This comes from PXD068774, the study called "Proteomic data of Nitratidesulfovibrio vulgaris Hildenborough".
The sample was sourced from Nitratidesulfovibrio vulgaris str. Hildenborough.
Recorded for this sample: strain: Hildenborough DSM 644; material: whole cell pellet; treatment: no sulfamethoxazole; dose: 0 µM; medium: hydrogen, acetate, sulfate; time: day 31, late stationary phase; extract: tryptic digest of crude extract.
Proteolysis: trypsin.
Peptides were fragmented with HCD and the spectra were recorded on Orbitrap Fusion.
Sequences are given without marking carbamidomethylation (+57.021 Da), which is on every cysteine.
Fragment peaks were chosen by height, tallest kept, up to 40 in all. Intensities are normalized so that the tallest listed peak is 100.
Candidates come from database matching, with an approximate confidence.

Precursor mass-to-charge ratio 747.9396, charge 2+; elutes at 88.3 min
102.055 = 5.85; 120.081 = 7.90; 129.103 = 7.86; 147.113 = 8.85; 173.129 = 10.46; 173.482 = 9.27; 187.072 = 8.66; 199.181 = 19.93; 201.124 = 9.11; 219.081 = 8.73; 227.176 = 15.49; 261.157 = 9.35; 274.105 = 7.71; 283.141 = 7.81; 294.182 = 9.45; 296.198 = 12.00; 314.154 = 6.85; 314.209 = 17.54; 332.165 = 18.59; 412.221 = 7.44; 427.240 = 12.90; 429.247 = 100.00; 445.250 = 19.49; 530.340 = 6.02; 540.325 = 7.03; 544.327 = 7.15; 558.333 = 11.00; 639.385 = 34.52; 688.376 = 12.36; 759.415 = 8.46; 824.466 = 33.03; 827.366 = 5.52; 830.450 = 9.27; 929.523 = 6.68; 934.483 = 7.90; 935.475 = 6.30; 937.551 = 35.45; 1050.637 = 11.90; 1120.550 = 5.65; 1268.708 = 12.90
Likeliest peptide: LLSMIIGQPIPANK
Confidence: 99%
Mods: none
Formula: C68H119N17O18S
Bond coverage: 9 of 13
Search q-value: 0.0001
Precursor neutral mass: 1493.865 Da
Order not shown by the fragments: G7-Q8, P9-I10, P11-A12
Annotation: 429.247 y4, 937.551 y9, 639.385 y6, 824.466 y8, 199.181 a2, 445.250 b4, 332.165 internal LSM, 314.209 b3, 227.176 b2, 427.240 b4-H2O, 1268.708 y12, 296.198 b3-H2O, 1050.637 y10, 558.333 b5, 173.129 internal LS-CO, 261.157 y2, 201.124 internal LS, 147.113 y1, 219.081 internal SM, 129.103 y1-H2O, 283.141 internal GQP, 412.221 y4-NH3, 540.325 b5-H2O, 314.154 internal LSM-H2O, 530.340 a5